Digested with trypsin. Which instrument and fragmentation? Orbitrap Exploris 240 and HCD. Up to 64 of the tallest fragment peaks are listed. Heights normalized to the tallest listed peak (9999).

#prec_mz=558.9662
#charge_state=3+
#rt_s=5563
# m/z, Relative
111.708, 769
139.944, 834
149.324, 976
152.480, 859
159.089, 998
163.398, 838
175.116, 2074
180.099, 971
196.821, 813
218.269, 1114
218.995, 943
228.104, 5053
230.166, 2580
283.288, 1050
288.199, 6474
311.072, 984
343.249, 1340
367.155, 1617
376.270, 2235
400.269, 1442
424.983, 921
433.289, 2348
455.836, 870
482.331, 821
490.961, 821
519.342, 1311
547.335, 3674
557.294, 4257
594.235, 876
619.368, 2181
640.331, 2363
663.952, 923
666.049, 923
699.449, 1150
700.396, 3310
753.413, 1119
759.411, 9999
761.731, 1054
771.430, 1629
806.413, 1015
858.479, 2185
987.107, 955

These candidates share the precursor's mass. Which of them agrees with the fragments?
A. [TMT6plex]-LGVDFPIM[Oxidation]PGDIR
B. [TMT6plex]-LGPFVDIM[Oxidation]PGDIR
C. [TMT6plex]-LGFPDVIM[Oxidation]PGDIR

Choice C, [TMT6plex]-LGFPDVIM[Oxidation]PGDIR.

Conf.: confident, 99%
Matched peaks: {"y1": 175.116, "intact tag": 230.166, "y2": 288.199, "b1": 343.249, "b2": 400.269, "a3": 519.342, "b3": 547.335, "y5": 557.294, "y6-CH4SO": 640.331, "y7-CH4SO": 753.413, "b5": 759.411, "b6": 858.479}